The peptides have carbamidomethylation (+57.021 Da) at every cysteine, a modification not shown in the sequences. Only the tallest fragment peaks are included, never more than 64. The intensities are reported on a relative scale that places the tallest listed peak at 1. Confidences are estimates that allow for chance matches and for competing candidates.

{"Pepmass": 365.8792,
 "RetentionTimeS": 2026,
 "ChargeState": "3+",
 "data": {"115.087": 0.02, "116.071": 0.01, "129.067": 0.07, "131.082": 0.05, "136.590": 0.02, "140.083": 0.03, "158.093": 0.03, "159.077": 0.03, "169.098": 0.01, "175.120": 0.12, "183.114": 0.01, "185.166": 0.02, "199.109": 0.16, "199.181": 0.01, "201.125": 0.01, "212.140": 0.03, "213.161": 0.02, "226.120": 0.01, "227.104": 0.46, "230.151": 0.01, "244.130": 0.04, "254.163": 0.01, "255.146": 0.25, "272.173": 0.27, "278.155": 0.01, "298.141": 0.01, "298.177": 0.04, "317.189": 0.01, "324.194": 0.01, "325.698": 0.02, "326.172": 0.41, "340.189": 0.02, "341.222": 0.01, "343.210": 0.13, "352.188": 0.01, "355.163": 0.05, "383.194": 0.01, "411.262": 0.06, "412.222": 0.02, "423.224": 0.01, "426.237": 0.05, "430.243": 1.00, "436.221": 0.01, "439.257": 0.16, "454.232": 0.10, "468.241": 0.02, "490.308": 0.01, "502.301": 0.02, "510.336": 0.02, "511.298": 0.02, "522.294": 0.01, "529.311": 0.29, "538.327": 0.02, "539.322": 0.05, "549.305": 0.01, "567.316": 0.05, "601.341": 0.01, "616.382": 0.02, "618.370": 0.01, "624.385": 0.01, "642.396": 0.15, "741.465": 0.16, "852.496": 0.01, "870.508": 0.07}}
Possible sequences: {"GAPEVLVSAPR": 0.99}
PTMs: none
Chemical formula: C48H82N14O15
Calculated monoisotopic mass: 1094.6084 Da
Explained intensity: 89%
Bond coverage: 9 of 10
Species: Homo sapiens
Precursor neutral mass: 1094.616 Da
Residues the ladder does not order: G1-A2
Peaks accounted for: 175.120 (y1) | 272.173 (y2) | 136.590 (y2(2+)) | 343.210 (y3) | 430.243 (y4) | 529.311 (y5) | 642.396 (y6) | 741.465 (y7) | 870.508 (y8) | 129.067 (b2) | 226.120 (b3) | 355.163 (b4) | 454.232 (b5) | 567.316 (b6) | 158.093 (y1-17) | 254.163 (y2-18) | 255.146 (y2-17) | 511.298 (y5-18) | 624.385 (y6-18) | 852.496 (y8-18) | 436.221 (b5-18) | 549.305 (b6-18) | 426.237 (a5) | 539.322 (a6) | 131.082 (internal SA-28) | 159.077 (internal SA) | 169.098 (internal AP) | 185.166 (internal VL-28) | 199.109 (internal PE-28) | 213.161 (internal VL) | 227.104 (internal PE) | 298.141 (internal APE) | 326.172 (internal PEV) | 439.257 (internal PEVL) | 538.327 (internal PEVLV)

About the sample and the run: Sample: Homo sapiens. Ions fragmented via HCD.